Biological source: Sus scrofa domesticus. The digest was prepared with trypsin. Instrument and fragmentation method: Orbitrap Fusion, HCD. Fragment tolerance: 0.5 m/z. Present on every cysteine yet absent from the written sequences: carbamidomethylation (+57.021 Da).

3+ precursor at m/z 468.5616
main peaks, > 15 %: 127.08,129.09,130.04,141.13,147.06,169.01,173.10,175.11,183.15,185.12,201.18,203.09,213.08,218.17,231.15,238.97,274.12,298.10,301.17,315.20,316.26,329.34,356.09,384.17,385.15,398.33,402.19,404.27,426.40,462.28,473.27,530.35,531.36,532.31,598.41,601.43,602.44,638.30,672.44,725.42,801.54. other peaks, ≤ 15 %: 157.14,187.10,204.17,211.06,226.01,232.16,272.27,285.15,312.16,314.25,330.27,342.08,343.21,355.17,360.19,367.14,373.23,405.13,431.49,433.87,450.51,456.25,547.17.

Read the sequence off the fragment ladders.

Precursor: m/z 468.5616; charge: 3+; neutral mass: 1402.663 Da.

From a start of water plus a proton (19.018), the y ions read from the C-terminal end:
y1 147.06: +128.04 = K/Q
y2 218.17: +71.11 = A
y3 315.20: +97.03 = P
y5 473.27: +158.07 = a gap consistent with A + S, or G + T
y6 530.35: +57.08 = G
y7 601.43: +71.08 = A
y8 672.44: +71.01 = A
y9 801.54: +129.10 = E
Difference between MH+ and the last y ion: 602.13 = a gap that this step does not resolve

b series from the N-terminal end, starting value H+ (1.007):
b2 173.10: +172.09 = a gap consistent with A + T, or D + G
b3 272.27: +99.17 = V
b4 373.23: +100.96 = T

Between the cleavages of b 373.23 and y 801.54, by the precursor mass: 229.91 = a gap consistent with D + D, or E + T, or M + V

Sequence with mass gaps: {172.09}VT{229.91}EAAG{158.07}PA(K/Q).

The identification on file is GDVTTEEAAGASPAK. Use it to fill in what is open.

172.09 = GD (calculated 172.048)
229.91 = TE (calculated 230.090)
158.07 = AS (calculated 158.069)
The peptide's calculated mass is 1402.658 Da.

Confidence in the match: 99%
Identified fragments:
- y3, 315.20
- y6, 530.35
- y1-H2O, 129.09
- y7, 601.43
- y1, 147.06
- y8, 672.44
- b2, 173.10
- y4 or b8++, 402.19
- y9, 801.54
- y7++, 301.17
- y6 iso1, 531.36
- y5, 473.27
- y7 iso1, 602.44
- y2, 218.17
- b4-H2O, 355.17
- b5-H2O or y5-NH3, 456.25
- b4, 373.23
- b3, 272.27